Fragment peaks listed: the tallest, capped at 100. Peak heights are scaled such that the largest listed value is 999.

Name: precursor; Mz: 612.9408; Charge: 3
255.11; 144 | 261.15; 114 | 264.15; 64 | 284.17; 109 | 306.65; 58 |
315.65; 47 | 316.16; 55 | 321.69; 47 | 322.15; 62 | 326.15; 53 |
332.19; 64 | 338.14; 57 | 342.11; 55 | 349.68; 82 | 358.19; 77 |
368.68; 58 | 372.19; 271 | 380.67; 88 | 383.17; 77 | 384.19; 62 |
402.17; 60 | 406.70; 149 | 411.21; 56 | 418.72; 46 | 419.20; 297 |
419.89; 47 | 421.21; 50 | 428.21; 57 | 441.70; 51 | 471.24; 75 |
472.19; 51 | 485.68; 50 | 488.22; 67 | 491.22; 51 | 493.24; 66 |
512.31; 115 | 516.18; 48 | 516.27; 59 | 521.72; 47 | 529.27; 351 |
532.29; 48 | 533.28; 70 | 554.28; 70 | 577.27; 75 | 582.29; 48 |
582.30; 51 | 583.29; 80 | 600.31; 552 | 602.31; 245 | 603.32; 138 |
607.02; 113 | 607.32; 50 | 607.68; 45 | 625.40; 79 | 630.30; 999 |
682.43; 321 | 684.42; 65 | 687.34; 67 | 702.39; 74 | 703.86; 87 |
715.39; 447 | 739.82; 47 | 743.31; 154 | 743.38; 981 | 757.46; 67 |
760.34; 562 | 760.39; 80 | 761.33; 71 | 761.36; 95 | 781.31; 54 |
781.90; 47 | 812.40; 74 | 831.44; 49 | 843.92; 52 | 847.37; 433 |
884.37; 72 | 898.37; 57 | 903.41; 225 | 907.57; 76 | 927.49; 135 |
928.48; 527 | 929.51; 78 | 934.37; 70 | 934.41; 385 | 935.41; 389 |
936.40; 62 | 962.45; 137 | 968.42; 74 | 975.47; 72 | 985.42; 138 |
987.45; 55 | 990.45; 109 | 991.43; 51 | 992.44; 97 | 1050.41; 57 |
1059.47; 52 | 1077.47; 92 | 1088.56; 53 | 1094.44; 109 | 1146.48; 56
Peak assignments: b2-NH3 255.11 | y2 261.15 | b5-H2O^2 306.65 | b5^2 315.65 | internal T(-18.01)GAN 326.15 | y3 332.19 | b6^2 372.19 | y8^2 380.67 | b3-NH3 402.17 | b3 419.20 | y6 529.27 | y7-H2O 582.30 | y7-NH3 583.29 | y7 600.31 | b5 630.30 | a6 715.39 | y8-NH3 743.31 | b6 743.38 | y8 760.34 | y9 847.37 | b7 903.41 | y10 934.41 | y10 iso1 935.41 | a8 962.45 | b8 990.45 | b9-H2O 1059.47 | b9 1077.47 | y11 1094.44
Suggested sequence: DRFPNLC(+57.02)SSC(+57.02)AGT(-18.01)GANK, 0.85
Modified residues: carbamidomethylation on C7, carbamidomethylation on C10 and dehydration on T13
Formula: C74H117N25O26S2
Matched intensity: 56%
Bond coverage: 10 of 16
From protein: Lactotransferrin (Ltf, P08071)
Position in protein: 182-198
Species: Mus musculus

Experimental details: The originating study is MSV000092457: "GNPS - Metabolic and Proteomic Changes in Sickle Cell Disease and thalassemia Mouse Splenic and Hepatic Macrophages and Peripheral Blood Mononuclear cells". The specimen is from Mus musculus. Conditions of this sample: material: spleen macrophages; health: beta-thalassemia; genotype: Hbbth3/+ (heterozygous beta1/beta2 globin deletion). Digestion was done with trypsin. Run on timsTOF Pro 2.